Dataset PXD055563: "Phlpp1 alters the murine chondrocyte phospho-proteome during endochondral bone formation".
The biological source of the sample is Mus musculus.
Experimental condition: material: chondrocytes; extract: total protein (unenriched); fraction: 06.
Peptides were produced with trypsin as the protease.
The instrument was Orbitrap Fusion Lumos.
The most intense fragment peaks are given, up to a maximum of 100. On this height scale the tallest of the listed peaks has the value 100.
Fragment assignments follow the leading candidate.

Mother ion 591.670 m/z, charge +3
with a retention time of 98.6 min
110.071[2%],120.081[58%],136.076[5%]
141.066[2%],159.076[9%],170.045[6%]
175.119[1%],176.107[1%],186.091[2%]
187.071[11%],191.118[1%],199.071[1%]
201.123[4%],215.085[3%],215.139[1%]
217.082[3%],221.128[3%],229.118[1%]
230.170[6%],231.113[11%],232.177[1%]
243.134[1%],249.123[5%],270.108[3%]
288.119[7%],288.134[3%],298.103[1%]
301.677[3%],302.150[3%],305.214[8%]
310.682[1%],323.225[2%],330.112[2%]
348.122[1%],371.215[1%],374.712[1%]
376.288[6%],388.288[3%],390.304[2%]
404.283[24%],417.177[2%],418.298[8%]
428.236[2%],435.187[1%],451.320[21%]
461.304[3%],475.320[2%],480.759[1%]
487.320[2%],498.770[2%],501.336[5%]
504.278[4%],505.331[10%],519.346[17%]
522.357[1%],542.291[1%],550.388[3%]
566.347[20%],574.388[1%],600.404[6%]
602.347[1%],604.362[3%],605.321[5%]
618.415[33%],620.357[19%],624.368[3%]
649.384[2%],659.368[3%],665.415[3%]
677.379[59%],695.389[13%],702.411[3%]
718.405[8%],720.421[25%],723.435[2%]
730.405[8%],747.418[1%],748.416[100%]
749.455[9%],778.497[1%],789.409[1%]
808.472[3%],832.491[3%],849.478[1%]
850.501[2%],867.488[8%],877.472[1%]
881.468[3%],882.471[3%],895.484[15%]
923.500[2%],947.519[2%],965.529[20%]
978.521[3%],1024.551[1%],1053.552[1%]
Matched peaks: 451.320 (y1+ +K(+304.21)) | 566.347 (y2+ +D) | 695.389 (y3+ +E) | 808.472 (y4+ +L) | 923.500 (y5+ +D) | 1024.551 (y6+ +T) | 418.298 (b1+ +(+304.21)-L) | 519.346 (b2+ +T) | 618.415 (b3+ +V) | 749.455 (b4+ +M) | 850.501 (b5+ +T) | 965.529 (b6+ +D) | 677.379 (y3-H2O+) | 501.336 (b2-H2O+) | 600.404 (b3-H2O+) | 832.491 (b5-H2O+) | 947.519 (b6-H2O+) | 390.304 (a1+) | 330.112 (internal MTD-H2O) | 348.122 (internal MTD) | 305.214 (cleaved tag)
Putative peptide: (+304.21)-LTVMTDLEDK(+304.21) (prob. 0.99)
PTMs: a TMTpro tag on the N-terminus and a TMTpro tag on K10 | Calculated monoisotopic mass: 1771.9887 Da | Protein match: Vesicular integral-membrane protein VIP36 (Lman2, Q9DBH5) | Position in protein: 226-235 | Organism: Mus musculus | Precursor neutral mass: 1771.988 Da | Order not shown by the fragments: none